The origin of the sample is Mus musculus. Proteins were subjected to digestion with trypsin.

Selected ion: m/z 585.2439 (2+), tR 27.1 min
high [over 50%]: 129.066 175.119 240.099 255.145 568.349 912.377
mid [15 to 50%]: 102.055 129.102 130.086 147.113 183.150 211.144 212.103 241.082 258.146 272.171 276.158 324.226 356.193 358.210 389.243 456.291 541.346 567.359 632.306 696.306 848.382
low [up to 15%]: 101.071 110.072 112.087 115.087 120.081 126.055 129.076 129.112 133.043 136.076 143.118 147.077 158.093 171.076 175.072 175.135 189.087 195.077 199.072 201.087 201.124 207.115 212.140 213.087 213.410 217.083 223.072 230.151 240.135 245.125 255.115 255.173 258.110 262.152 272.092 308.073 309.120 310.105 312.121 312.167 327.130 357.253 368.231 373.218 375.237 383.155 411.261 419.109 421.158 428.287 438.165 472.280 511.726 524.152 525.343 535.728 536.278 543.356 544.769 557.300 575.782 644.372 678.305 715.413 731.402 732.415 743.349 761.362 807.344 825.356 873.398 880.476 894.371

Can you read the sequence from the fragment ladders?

The precursor m/z of 585.2439 at charge 2+ translates to a neutral mass of 1168.473 Da.

y ladder as read from the C-terminus, with water plus a proton (19.018) as the base:
y1 147.113: +128.095 = K
y2 276.158: +129.045 = E
y3 389.243: +113.085 = L/I
y4 536.278: +147.035 = M(+15.99)
y5 696.306: +160.028 = C(+57.02)
y6 825.356: +129.050 = E
y7 912.377: +87.021 = S
The gap from the last y ion to the whole peptide (MH+) is 257.10, which corresponds to a gap that fits A + W, or E + Q (order open)

What the steps support is [257.10 Da]SEC[Carbamidomethyl]M[Oxidation]LEK; they leave the rest open. L = Leu or Ile.

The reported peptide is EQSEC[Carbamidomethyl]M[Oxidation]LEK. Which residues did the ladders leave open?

The gap of 257.10 is EQ, calculated 257.101.
Peptide mass: 1168.474 Da (calculated).

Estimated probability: 0.99
Peak labels:
147.113 → y1
276.158 → y2
389.243 → y3
536.278 → y4
696.306 → y5
825.356 → y6
912.377 → y7
258.110 → b2
129.102 → y1-H2O
130.086 → y1-NH3
258.146 → y2-H2O
472.280 → y4-CH4SO
632.306 → y5-CH4SO
678.305 → y5-H2O
807.344 → y6-H2O
848.382 → y7-CH4SO
894.371 → y7-H2O
511.726 → y8-H2O²⁺
240.099 → b2-H2O
241.082 → b2-NH3
327.130 → b3-H2O
102.055 → a1
421.158 → C[Carbamidomethyl]M[Oxidation]L internal
524.152 → SEC[Carbamidomethyl]M[Oxidation] internal
101.071 → Imm-Q
133.043 → Imm-C(cam)